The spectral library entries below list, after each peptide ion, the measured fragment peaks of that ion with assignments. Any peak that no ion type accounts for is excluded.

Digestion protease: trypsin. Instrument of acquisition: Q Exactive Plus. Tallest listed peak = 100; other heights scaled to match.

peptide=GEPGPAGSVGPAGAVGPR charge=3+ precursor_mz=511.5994
84.045 <10> immonium E-H2O
102.055 <21> immonium E
127.087 <38> internal-PG-CO
141.102 <25> internal-PA-CO
155.081 <47> internal-PG
159.076 <72> a2
169.097 <25> internal-PA
175.119 <15> y1
187.071 <46> b2
187.107 <7> internal-SV
226.118 <32> internal-GPA
255.145 <11> y2-NH3
272.171 <9> y2
283.139 <13> internal-GPAG
285.155 <7> internal-GAVG
297.155 <23> internal-PAGA
312.164 <27> y3-NH3
329.192 <54> y3
362.708 <59> y8²⁺
391.219 <13> y9²⁺
428.261 <41> y4
467.224 <74> internal-PGPAGS
499.298 <21> y5
556.319 <100> y6
627.356 <68> y7
653.286 <11> b8
724.408 <52> y8
781.430 <65> y9
809.374 <8> b10
880.496 <17> y10
ID confidence: high